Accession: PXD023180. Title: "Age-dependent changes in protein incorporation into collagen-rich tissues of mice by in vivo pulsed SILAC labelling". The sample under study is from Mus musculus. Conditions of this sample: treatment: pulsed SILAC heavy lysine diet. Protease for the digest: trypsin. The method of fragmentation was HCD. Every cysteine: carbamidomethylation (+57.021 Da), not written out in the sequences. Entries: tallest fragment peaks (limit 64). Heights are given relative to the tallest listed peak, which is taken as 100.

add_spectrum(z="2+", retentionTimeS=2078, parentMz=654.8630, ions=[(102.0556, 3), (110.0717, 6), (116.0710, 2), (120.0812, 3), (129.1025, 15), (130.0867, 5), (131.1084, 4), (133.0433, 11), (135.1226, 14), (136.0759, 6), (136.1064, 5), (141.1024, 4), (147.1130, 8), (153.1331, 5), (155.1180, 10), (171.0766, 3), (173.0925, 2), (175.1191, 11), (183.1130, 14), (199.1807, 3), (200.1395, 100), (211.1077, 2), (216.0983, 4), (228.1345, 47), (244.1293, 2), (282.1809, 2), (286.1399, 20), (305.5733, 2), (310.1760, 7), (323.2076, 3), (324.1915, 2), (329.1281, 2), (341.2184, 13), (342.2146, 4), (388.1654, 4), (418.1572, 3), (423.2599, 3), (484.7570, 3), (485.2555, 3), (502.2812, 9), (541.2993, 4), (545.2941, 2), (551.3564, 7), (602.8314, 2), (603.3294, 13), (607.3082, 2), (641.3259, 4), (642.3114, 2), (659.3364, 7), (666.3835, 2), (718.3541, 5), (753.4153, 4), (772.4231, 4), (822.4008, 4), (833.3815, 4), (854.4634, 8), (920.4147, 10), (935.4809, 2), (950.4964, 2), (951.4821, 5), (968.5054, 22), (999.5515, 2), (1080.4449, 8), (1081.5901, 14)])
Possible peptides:
- NLINTSDKLYK	0.99
Precursor mass error: +2.2 ppm
Species: Mus musculus
Observed mass: 1307.711 Da
Stretches of unproven order: N1-L2
Explained peaks: 147.1130 y1 +K, 310.1760 y2 +Y, 423.2599 y3 +L, 551.3564 y4 +K, 666.3835 y5 +D, 753.4153 y6 +S, 854.4634 y7 +T, 968.5054 y8 +N, 484.7570 y8^2, 1081.5901 y9 +I, 541.2993 y9^2, 228.1345 b2 +NL, 341.2184 b3 +I, 999.5515 b9, 129.1025 y1-H2O, 130.0867 y1-NH3, 950.4964 y8-H2O, 951.4821 y8-NH3, 211.1077 b2-NH3, 323.2076 b3-H2O, 324.1915 b3-NH3, 200.1395 a2, 216.0983 int. NT, 244.1293 int. DK, 418.1572 int. NTSD, 136.0759 Imm-Y, 485.2555 y8^2 13C